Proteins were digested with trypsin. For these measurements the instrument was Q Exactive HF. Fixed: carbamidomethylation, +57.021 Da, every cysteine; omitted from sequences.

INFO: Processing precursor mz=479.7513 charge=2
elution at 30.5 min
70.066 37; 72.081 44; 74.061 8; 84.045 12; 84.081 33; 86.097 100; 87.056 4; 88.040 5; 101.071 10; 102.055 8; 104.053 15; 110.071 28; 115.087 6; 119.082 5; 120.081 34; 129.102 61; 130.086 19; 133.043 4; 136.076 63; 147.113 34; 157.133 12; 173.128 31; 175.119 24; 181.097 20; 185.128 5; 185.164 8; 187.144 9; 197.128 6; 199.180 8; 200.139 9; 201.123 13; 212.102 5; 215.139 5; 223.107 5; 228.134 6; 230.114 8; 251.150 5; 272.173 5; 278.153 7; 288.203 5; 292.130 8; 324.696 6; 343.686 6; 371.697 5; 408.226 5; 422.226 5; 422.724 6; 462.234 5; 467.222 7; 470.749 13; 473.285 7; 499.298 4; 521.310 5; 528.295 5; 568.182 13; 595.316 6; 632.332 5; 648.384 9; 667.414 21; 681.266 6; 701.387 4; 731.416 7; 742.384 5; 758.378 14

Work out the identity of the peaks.
70.066 immonium P | 86.097 immonium L/I | 87.056 immonium N | 88.040 immonium D | 173.128 a2 | 175.119 y1 | 201.123 b2 | 272.173 y2 | 470.749 parent-H2O^2 | 499.298 y4 | 758.378 y7

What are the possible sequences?
1. SLSGDLNPR	95%

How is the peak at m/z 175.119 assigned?
Assignment for m/z 175.119: y1, i.e. the last residue (R), charge 1+.